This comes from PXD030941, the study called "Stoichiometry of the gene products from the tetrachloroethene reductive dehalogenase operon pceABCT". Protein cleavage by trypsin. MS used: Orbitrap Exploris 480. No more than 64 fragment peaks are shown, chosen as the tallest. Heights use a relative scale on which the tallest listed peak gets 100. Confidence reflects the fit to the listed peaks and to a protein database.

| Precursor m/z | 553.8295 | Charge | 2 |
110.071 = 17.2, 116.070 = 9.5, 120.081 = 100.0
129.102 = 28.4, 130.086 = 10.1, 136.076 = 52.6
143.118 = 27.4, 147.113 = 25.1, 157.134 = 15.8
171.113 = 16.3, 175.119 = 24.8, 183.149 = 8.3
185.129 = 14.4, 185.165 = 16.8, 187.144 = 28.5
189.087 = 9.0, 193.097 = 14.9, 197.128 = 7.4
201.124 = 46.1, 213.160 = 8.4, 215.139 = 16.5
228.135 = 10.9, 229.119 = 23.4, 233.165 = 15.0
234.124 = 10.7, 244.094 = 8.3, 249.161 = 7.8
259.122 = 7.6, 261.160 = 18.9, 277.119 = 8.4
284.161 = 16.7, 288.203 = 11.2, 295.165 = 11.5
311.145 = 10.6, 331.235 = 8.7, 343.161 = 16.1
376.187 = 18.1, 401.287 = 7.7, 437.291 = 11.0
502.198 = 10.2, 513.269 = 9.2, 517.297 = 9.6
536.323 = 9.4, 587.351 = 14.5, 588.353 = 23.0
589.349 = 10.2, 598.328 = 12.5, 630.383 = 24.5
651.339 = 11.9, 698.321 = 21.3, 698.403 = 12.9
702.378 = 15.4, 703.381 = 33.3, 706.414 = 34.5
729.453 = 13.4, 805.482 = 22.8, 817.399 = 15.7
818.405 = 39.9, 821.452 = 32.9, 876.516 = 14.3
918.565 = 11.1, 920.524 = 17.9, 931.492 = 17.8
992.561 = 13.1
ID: STLVFEVLAK [very likely, 90%]
Matched intensity: 28%
Bond coverage: 5 of 9
Precursor neutral mass: 1105.644 Da
Fragment annotation: immonium F at 120.081; y1-H2O at 129.102; y1-NH3 at 130.086; y1 at 147.113; b2 at 189.087; y2-NH3 at 201.124; b3-H2O at 284.161; y3 at 331.235; internal VFE at 376.187; y6 at 706.414; y7 at 805.482; y8 at 918.565